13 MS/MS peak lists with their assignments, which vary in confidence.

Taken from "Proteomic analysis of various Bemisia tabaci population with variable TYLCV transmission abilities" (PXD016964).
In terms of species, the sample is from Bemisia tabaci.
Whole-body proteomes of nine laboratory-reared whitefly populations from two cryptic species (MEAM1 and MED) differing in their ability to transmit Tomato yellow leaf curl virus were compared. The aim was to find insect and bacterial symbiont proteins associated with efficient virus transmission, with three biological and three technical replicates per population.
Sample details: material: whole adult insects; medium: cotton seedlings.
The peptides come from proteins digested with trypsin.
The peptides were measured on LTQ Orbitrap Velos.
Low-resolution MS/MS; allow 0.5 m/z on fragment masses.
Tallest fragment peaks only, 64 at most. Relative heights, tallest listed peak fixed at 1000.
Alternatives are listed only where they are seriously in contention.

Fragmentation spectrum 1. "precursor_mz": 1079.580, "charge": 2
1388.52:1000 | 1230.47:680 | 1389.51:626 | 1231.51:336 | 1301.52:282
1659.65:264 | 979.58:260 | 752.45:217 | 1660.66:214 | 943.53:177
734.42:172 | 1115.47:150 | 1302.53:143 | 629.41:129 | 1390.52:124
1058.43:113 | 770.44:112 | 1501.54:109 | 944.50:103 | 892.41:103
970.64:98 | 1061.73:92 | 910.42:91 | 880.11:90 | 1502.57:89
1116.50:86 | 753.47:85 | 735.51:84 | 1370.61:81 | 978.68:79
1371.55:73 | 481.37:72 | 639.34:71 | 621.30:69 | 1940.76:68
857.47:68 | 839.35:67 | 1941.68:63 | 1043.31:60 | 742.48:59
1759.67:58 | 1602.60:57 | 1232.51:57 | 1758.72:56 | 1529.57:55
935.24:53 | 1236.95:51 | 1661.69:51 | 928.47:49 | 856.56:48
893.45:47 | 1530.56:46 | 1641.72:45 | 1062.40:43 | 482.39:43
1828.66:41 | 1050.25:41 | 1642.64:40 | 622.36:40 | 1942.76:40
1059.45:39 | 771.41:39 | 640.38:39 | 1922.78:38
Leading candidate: SIAQVGTISAN[Deamidated]GDSNIGQLIAK
Confidence: 98%
Other contenders: none
Share of listed intensity explained: 73%
Cleavages seen: 12 of 21
Residues the ladder does not order: S1-I2, A3-Q4, T7-I8, N15-I16, G17-K22
Peak assignments: y6 (629.41) | b7-H2O (639.34) | b7-H2O iso1 (640.38) | b8 (770.44) | b8 iso1 (771.41) | y8 (856.56) | b9 (857.47) | y18²⁺ (880.11) | b10-H2O (910.42) | b10 (928.47) | y9 (943.53) | y9 iso1 (944.50) | y20²⁺ (979.58) | b11 (1043.31) | y10 (1058.43) | y10 iso1 (1059.45) | y11 (1115.47) | y11 iso1 (1116.50) | y12 (1230.47) | y12 iso1 (1231.51) | y13 (1301.52) | b14 (1302.53) | y14-H2O (1370.61) | y14 (1388.52) | y14 iso1 (1389.51) | y15 or a16 (1501.54) | b16 (1529.57) | b16 iso1 (1530.56) | y16 (1602.60) | y17-H2O (1641.72) | y17 (1659.65) | y17 iso1 (1660.66) | y18 (1758.72) | y18 iso1 (1759.67) | b20-H2O (1922.78)

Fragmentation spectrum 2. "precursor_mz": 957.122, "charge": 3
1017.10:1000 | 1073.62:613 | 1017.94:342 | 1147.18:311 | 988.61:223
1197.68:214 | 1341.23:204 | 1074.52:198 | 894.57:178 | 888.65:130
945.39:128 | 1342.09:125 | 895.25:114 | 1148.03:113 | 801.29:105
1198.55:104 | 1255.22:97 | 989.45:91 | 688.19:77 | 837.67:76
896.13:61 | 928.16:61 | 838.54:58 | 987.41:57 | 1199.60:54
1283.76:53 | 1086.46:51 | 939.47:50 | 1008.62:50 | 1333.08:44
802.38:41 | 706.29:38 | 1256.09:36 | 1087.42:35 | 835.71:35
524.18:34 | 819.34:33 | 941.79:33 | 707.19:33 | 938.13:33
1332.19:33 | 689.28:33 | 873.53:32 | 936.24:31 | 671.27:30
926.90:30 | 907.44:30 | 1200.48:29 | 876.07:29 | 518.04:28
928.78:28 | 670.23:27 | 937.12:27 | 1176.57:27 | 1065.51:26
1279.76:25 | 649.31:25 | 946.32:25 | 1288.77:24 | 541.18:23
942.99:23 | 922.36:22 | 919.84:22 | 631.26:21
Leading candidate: STN[Deamidated]GDTFLGGEDFDNVLVNHLVTEFK
Confidence: 95%
Other contenders: none
Share of listed intensity explained: 55%
Cleavages seen: 14 of 25
Residues the ladder does not order: S1-T2, G10-E11, D12-L17, H20-V22, T23-E24, F25-K26
Peak assignments: y4 (524.18) | b8-H2O (819.34) | y7 (873.53) | y24³⁺ or b9 (894.57) | y15²⁺ (895.25) | y8 (987.41) | y17²⁺ (988.61) | y18²⁺ (1017.10) | y19²⁺ (1073.62) | y9 (1086.46) | y9 iso1 (1087.42) | y20²⁺ (1147.18) | y21²⁺ (1197.68) | y22²⁺ (1255.22) | y23²⁺ (1283.76) | b24²⁺ (1288.77) | y24²⁺ (1341.23)

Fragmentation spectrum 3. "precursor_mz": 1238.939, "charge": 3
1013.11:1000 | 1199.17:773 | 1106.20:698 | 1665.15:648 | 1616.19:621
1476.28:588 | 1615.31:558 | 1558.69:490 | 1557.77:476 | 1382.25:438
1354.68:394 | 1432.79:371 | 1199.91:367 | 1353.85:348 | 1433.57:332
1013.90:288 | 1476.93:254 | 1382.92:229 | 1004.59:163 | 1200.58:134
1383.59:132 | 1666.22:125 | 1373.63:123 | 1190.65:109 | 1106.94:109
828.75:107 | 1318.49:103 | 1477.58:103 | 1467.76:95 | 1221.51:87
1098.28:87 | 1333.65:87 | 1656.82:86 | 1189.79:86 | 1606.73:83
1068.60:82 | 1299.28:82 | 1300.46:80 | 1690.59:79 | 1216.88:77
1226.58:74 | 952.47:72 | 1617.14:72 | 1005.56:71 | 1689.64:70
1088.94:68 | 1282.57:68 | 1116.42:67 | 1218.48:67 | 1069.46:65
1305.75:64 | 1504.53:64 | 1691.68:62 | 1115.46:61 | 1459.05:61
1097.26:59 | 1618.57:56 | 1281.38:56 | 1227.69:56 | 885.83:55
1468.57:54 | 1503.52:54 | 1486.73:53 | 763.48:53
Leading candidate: SGQIVDYSTGPIVWGEPGTNGQHAFYQLIHQGTR isolated at M+1
Confidence: 90%
Other contenders: none
Share of listed intensity explained: 55%
Cleavages seen: 16 of 33
Residues the ladder does not order: S1-I4, P11-I12, G15-E16, P17-N20, G21-H23, Q27-R34
Peak assignments: b7 (763.48) | y14²⁺ (828.75) | y8 (952.47) | y18²⁺ (1013.11) | y19-H2O²⁺ (1068.60) | y20²⁺ (1106.20) | y9 (1115.46) | y21²⁺ (1199.17) | b12-H2O (1200.58) | b12 (1218.48) | b24²⁺ (1226.58) | y11 (1333.65) | y24²⁺ (1353.85) | y25²⁺ (1382.25) | y26²⁺ (1432.79) | y27²⁺ (1476.28) | b14-NH3 (1486.73) | y28²⁺ (1557.77) | y29-NH3²⁺ or y29-H2O²⁺ (1606.73) | y29²⁺ (1615.31) | y30²⁺ (1665.15) | b16 (1689.64) | b16 iso1 (1690.59)

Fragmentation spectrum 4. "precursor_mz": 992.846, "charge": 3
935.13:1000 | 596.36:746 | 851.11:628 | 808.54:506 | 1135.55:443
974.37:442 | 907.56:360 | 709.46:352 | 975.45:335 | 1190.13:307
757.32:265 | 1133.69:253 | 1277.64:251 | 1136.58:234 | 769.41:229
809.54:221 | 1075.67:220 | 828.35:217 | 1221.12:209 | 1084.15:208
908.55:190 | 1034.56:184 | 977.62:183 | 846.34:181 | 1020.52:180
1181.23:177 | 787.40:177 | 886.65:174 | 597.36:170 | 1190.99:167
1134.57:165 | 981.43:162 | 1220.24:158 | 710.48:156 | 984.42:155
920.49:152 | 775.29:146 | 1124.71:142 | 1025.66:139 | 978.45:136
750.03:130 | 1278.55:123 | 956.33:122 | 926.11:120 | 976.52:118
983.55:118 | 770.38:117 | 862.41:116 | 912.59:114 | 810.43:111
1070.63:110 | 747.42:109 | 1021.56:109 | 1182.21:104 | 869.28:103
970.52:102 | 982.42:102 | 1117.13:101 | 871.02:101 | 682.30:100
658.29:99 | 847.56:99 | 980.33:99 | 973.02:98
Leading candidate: VTGYNGNEQMADAFKNVDIVVIPAGVPR isolated at M+2
Confidence: 90%
Other contenders: none
Share of listed intensity explained: 40%
Cleavages seen: 11 of 27
Residues the ladder does not order: V1-Y4, G6-E8, Q9-F14, K15-N16, P23-R28
Peak assignments: y6 (596.36) | y6 iso1 (597.36) | y7 (709.46) | y7 iso1 (710.48) | b14²⁺ (750.03) | y8 (808.54) | y8 iso1 (809.54) | b16²⁺ (871.02) | y9 (907.56) | y9 iso1 (908.55) | b17²⁺ (920.49) | y10 (1020.52) | y10 iso1 (1021.56) | b19²⁺ (1034.56) | y20²⁺ (1070.63) | b20²⁺ (1084.15) | b21²⁺ (1133.69) | y11 or y21²⁺ (1135.55) | b22²⁺ (1190.13) | y23²⁺ (1221.12) | y24²⁺ (1277.64)

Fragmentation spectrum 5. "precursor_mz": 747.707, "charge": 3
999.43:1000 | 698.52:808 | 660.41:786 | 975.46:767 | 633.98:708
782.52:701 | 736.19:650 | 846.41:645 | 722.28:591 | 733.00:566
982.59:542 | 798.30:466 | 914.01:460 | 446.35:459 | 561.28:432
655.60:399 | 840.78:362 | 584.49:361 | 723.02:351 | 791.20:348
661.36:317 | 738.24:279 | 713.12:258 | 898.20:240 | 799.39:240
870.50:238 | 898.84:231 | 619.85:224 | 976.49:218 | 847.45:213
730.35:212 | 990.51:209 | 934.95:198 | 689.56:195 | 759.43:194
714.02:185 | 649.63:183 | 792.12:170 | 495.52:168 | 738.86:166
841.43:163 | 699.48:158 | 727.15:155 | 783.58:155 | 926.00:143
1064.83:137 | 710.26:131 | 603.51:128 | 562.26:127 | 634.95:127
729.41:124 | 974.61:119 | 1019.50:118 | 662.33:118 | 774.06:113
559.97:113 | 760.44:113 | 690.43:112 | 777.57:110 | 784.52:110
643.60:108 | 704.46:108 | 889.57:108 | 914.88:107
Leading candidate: NYHFVHPSANVESVVN[Deamidated]GTIR
Confidence: 90%
Other contenders: none
Share of listed intensity explained: 49%
Cleavages seen: 10 of 19
Residues the ladder does not order: N1-Y2, F4-H6, P7-N10, G17-R20
Peak assignments: y4 (446.35) | y5 (561.28) | b10²⁺ (584.49) | b11²⁺ (633.98) | y18³⁺ (655.60) | y6 (660.41) | b12²⁺ (698.52) | y14²⁺ (722.28) | y7 (759.43) | y7 iso1 (760.44) | y15²⁺ or b14²⁺ (791.20) | b6 (798.30) | b6 iso1 (799.39) | y16²⁺ or b15²⁺ (840.78) | y8 (846.41) | y8 iso1 (847.45) | y17²⁺ (914.01) | y9 (975.46) | y9 iso1 (976.49) | y18²⁺ or b8 (982.59)

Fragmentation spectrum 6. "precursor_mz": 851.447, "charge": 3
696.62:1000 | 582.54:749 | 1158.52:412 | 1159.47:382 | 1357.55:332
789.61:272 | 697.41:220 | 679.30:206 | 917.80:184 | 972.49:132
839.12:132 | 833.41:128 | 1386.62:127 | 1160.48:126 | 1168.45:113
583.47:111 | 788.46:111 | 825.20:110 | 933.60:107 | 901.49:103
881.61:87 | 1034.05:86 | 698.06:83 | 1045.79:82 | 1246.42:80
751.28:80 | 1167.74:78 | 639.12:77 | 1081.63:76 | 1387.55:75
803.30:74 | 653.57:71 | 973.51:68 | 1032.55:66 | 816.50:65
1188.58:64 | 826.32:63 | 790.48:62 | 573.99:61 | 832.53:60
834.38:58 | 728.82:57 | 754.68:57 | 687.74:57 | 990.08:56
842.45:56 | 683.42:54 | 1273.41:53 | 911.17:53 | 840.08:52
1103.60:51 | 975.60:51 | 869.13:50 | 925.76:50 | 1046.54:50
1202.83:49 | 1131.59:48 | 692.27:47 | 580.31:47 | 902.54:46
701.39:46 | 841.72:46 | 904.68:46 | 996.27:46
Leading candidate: RKLEGELQ[Deamidated]TLHSDLDELLNEAK
Confidence: 80%
Other contenders: R[Deamidated]KLEGELQTLHSDLDELLNEAK [5%]
Too few site-determining ions to place the modification firmly.
Peak assignments (top candidate): y7 (816.50) | b15²⁺ (869.13) | b16²⁺ (933.60) | b17²⁺ (990.08) | b18²⁺ (1046.54) | b19²⁺ (1103.60) | b20²⁺ (1168.45)

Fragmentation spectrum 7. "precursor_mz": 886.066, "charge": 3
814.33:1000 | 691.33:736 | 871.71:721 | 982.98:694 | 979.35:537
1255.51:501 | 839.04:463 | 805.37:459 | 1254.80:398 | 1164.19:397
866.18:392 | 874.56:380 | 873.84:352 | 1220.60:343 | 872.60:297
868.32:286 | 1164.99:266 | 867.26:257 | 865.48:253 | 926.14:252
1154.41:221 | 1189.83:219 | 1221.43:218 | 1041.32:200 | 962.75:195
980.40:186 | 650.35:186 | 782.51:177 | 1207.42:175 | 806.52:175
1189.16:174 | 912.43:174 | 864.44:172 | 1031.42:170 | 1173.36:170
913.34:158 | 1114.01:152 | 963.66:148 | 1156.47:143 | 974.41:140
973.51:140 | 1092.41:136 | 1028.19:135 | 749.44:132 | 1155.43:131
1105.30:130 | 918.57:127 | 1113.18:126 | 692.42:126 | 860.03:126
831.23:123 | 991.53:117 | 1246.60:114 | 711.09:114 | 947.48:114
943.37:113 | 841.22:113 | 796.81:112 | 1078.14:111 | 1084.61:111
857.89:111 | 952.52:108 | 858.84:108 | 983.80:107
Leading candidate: EMMKDPEVAAAFQDISSNPMNAMK isolated at M+1
Confidence: 85%
Other contenders: none
Share of listed intensity explained: 34%
Cleavages seen: 7 of 23
Residues the ladder does not order: E1-P6, E7-Q13, P19-M23
Peak assignments: y6 (691.33) | y6 iso1 (692.42) | b14²⁺ (782.51) | y7 (805.37) | y7 iso1 (806.52) | b15²⁺ (839.04) | b17²⁺ (926.14) | b8-NH3 (943.37) | y18²⁺ (962.75) | y9 (979.35) | y9 iso1 (980.40) | b18²⁺ (982.98) | b9 or b19²⁺ (1031.42) | y10 (1092.41) | b11-NH3 (1156.47) | y11 (1207.42) | b23²⁺ (1255.51)

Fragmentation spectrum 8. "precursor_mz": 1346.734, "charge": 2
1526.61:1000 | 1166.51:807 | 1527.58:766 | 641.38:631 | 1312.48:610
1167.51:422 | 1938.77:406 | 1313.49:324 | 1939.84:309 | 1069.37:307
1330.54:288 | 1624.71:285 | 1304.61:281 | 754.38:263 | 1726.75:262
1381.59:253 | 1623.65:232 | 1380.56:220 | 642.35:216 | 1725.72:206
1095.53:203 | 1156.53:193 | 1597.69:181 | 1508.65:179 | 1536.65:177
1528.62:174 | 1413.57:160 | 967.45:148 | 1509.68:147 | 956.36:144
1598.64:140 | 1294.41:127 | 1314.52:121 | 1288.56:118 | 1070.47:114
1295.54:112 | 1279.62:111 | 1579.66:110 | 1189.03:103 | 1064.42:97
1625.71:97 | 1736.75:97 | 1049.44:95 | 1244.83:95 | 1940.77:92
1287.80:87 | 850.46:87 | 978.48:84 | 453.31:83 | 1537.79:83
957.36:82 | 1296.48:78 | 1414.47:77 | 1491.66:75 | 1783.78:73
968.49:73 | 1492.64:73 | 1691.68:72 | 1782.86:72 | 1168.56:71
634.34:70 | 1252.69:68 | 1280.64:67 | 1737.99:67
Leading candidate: NDEELNKLLSGVTIAQGGVLPNIQAV
Confidence: 99%
Other contenders: none
Share of listed intensity explained: 77%
Cleavages seen: 12 of 25
Residues the ladder does not order: N1-L8, G11-V12, G18-V19, P21-Q24, A25-V26
Peak assignments: y6 (641.38) | y6 iso1 (642.35) | y7 (754.38) | b8 (956.36) | b8 iso1 (957.36) | y10 (967.45) | y10 iso1 (968.49) | b9 (1069.37) | b9 iso1 (1070.47) | y11 (1095.53) | b10 (1156.53) | y12 (1166.51) | y12 iso1 (1167.51) | b24²⁺ (1252.69) | y13 (1279.62) | y13 iso1 (1280.64) | b12-H2O (1294.41) | b12 (1312.48) | b12 iso1 (1313.49) | y14 (1380.56) | b13 (1413.57) | b13 iso1 (1414.47) | b14-H2O (1508.65) | b14 (1526.61) | b14 iso1 (1527.58) | y16 (1536.65) | y16 iso1 (1537.79) | b15-H2O (1579.66) | b15 (1597.69) | b15 iso1 (1598.64) | y17 (1623.65) | y17 iso1 (1624.71) | b16 (1725.72) | b16 iso1 (1726.75) | y18 (1736.75) | b17 (1782.86) | b17 iso1 (1783.78) | b19 (1938.77) | b19 iso1 (1939.84)

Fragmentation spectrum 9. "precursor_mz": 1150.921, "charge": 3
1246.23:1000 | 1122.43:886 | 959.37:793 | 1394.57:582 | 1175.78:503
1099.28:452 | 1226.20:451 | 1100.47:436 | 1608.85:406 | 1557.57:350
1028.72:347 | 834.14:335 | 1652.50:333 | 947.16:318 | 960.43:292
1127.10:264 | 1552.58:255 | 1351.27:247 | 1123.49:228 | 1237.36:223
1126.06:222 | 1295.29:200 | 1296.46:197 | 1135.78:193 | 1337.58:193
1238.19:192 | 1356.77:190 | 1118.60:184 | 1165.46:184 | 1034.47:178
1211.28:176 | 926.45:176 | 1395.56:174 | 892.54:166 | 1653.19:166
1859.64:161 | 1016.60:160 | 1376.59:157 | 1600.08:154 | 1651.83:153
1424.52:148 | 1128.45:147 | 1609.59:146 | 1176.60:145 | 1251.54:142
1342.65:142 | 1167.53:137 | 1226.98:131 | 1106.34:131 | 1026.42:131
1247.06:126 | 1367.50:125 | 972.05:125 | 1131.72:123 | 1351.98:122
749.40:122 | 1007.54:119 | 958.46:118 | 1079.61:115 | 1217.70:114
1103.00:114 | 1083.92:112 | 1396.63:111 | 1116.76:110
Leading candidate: AAIRDPDPVVFLENELLYGSQYPISDEALSK isolated at M+1
Confidence: 90%
Other contenders: none
Share of listed intensity explained: 48%
Cleavages seen: 11 of 30
Residues the ladder does not order: A2-V10, F11-E15, S20-Q21, P23-I24, S25-L29
Peak assignments: y7 (749.40) | b15²⁺ (834.14) | y16²⁺ (892.54) | b17²⁺ (947.16) | y9 (959.37) | y9 iso1 (960.43) | b18²⁺ (1028.72) | b10 (1034.47) | y10 (1122.43) | y10 iso1 (1123.49) | y30³⁺ (1127.10) | b22²⁺ (1246.23) | y12 (1337.58) | b24²⁺ (1351.27) | y13-H2O (1376.59) | y13 (1394.57) | y13 iso1 (1395.56) | y14 (1557.57) | b29²⁺ (1608.85) | b30²⁺ (1652.50)

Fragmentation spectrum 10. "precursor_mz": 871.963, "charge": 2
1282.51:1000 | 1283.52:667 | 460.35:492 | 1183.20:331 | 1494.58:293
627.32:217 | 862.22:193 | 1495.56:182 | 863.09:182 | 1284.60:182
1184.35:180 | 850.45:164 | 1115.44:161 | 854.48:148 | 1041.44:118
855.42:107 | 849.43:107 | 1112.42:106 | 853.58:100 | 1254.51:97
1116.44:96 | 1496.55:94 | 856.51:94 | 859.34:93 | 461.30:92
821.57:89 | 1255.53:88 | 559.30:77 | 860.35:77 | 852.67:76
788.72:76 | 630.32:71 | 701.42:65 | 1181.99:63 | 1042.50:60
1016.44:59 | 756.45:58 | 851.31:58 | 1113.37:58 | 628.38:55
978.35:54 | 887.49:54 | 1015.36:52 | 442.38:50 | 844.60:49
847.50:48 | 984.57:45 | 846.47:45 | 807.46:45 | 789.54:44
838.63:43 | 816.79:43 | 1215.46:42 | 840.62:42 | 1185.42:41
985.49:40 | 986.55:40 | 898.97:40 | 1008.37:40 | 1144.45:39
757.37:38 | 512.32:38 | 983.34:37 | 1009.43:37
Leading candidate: IRLEDEVWAAVPDTK isolated at M+1
Confidence: 99%
Other contenders: none
Share of listed intensity explained: 63%
Cleavages seen: 9 of 14
Residues the ladder does not order: I1-E4, P12-D13, T14-K15
Peak assignments: y4 (460.35) | y4 iso1 (461.30) | b4 (512.32) | y5 (559.30) | b5 (627.32) | b5 iso1 (628.38) | y6 (630.32) | y7 (701.42) | b6 (756.45) | p-H2O²⁺ (862.22) | y8 (887.49) | b8 (1041.44) | b8 iso1 (1042.50) | b9 (1112.42) | b9 iso1 (1113.37) | y10 (1115.44) | y10 iso1 (1116.44) | b10 (1183.20) | b10 iso1 (1184.35) | a11 (1254.51) | b11 (1282.51) | b11 iso1 (1283.52) | b13 (1494.58) | b13 iso1 (1495.56)

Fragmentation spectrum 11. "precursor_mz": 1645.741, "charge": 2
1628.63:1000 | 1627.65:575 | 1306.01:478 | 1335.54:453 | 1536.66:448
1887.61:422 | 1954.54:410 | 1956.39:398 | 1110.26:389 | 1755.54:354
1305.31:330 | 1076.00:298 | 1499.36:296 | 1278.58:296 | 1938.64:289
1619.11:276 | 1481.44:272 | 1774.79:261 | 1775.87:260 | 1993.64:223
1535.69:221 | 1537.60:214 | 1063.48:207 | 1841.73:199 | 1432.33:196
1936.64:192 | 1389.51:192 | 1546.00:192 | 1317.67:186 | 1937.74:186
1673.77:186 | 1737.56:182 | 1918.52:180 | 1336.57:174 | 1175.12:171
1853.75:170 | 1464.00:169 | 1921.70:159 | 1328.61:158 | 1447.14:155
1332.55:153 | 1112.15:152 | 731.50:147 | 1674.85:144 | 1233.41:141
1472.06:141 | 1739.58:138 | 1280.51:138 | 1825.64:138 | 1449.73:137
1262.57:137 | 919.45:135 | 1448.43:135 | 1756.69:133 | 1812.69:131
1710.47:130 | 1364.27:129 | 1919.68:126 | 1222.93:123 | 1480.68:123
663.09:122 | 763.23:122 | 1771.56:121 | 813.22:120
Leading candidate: EAESC[Methylthio]DC[Methylthio]LQGFQLTHSLGGGTGSGMGTLLISK isolated at M+1
Confidence: 85%
Other contenders: none
Share of listed intensity explained: 31%
Cleavages seen: 9 of 31
Residues the ladder does not order: E1-E3, S4-D6, C7-H15, G19-T21, G22-S23, G24-M25, G26-K32
Peak assignments: b6-H2O (663.09) | y7 (731.50) | y9 (919.45) | y11 (1063.48) | b10-H2O or y23²⁺ (1110.26) | y14 (1278.58) | y26²⁺ (1305.31) | y15-H2O (1317.67) | y15 (1335.54) | y15 iso1 (1336.57) | y29²⁺ (1480.68) | b13-NH3 (1499.36) | y17 (1535.69) | b15-NH3 (1737.56) | b16 (1841.73) | b17-H2O (1936.64) | b17-H2O iso1 (1937.74) | b17 (1954.54) | b18-H2O (1993.64)

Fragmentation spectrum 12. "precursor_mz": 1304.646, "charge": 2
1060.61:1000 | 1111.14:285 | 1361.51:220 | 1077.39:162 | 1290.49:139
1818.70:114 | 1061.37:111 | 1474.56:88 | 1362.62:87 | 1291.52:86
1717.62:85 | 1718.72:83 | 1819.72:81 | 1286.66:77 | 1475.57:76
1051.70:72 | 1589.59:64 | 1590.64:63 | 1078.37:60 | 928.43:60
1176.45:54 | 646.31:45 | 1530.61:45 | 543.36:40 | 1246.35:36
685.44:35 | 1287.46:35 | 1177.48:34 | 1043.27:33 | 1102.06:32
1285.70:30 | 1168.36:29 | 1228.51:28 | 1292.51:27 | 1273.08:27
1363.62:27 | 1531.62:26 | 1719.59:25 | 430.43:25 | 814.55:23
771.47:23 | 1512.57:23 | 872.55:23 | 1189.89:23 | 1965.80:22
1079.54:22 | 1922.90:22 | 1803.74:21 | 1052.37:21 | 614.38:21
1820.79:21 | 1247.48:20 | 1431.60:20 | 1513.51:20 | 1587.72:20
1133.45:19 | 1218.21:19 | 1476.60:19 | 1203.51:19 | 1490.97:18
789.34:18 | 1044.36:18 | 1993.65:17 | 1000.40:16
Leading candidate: MAALTPGFTGADIANVC[Methylthio]NEAALIAAR isolated at M+1
Confidence: 99%
Other contenders: none
Share of listed intensity explained: 78%
Cleavages seen: 15 of 25
Residues the ladder does not order: M1-L4, P6-G7, G10-A11, N18-E19, L22-R26
Peak assignments: y5 (543.36) | y6 (614.38) | y7 (685.44) | b8 (789.34) | y9 (928.43) | b11-H2O (1000.40) | y21²⁺ (1060.61) | y10 (1077.39) | y10 iso1 (1078.37) | y22²⁺ (1111.14) | b12 (1133.45) | y11 (1176.45) | y11 iso1 (1177.48) | b13-H2O (1228.51) | b13 (1246.35) | b13 iso1 (1247.48) | y12 (1290.49) | y12 iso1 (1291.52) | y13 (1361.51) | y13 iso1 (1362.62) | b15 (1431.60) | y14 (1474.56) | y14 iso1 (1475.57) | b16-H2O (1512.57) | b16 (1530.61) | b16 iso1 (1531.62) | y15 (1589.59) | y15 iso1 (1590.64) | y17 (1717.62) | y17 iso1 (1718.72) | y18 (1818.70) | y18 iso1 (1819.72) | y19 (1965.80) | b20 (1993.65)

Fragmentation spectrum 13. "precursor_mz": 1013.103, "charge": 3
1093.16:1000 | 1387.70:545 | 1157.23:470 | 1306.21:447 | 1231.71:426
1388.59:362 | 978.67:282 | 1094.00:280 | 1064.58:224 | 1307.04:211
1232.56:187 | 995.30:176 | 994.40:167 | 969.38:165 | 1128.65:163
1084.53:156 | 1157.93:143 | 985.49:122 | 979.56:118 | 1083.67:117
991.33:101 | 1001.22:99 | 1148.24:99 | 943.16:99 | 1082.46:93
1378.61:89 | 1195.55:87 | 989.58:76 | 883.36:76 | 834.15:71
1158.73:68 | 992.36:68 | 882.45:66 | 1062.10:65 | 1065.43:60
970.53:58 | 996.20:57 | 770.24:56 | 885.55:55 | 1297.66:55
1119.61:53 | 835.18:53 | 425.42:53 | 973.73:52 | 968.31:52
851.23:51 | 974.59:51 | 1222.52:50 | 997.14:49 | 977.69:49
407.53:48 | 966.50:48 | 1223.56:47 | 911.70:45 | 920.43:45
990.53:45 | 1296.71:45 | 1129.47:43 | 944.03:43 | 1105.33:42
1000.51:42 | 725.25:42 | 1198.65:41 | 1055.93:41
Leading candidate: NM[Oxidation]YC[Methylthio]C[Trioxidation]GAGTAADTEATTALISSQLELHR
Confidence: 90%
Other contenders: none
Share of listed intensity explained: 37%
Cleavages seen: 10 of 27
Residues the ladder does not order: N1-C5, G8-A11, T13-E14, A15-A18, S22-R28
Peak assignments: y14²⁺ (770.24) | y7 (882.45) | y16²⁺ (885.55) | y17²⁺ (943.16) | y8 (969.38) | y8 iso1 (970.53) | y18²⁺ or b19²⁺ (978.67) | y20²⁺ or y9-H2O (1064.58) | y9 (1082.46) | y21-NH3²⁺ or y21-H2O²⁺ (1084.53) | y21²⁺ (1093.16) | y22²⁺ (1128.65) | y23-H2O²⁺ (1148.24) | y23²⁺ (1157.23) | y10 (1195.55)